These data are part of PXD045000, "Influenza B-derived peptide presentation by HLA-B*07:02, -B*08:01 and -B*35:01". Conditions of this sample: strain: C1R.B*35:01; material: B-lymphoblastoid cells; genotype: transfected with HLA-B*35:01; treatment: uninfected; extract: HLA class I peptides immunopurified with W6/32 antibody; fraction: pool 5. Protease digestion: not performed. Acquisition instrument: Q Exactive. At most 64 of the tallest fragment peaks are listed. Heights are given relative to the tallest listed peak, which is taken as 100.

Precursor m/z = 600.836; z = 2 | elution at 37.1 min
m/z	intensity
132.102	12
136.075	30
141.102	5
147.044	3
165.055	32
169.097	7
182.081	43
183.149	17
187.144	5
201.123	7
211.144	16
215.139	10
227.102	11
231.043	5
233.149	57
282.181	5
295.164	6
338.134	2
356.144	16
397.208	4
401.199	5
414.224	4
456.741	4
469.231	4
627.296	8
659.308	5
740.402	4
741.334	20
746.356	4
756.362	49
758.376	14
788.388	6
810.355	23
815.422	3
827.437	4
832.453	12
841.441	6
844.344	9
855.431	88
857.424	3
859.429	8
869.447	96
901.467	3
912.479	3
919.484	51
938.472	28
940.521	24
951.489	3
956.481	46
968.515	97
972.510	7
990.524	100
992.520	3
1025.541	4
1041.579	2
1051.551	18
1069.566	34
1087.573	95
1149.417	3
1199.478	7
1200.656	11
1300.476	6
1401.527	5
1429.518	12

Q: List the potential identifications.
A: LPASGRSAEVTL (very high, 99%)

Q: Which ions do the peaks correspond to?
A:
y1	132.102
int PA-CO	141.102
int PA	169.097
a2	183.149
int VT	201.123
b2	211.144
y2-H2O	215.139
y2	233.149
b3	282.181
b8	740.402
y8-NH3	815.422
y8	832.453
b9	869.447
y9-H2O	901.467
y9	919.484
a10	940.521
b10-NH3	951.489
b10	968.515
y10-H2O	972.510
y10	990.524
b11-H2O	1051.551
b11	1069.566
y11	1087.573
parent	1200.656

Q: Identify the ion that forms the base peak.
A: The signal at m/z 990.524 is annotated y10: the last 10 residues (ASGRSAEVTL), charge 1+.

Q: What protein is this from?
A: Tapasin (TAPBP, O15533), residues 389 to 400.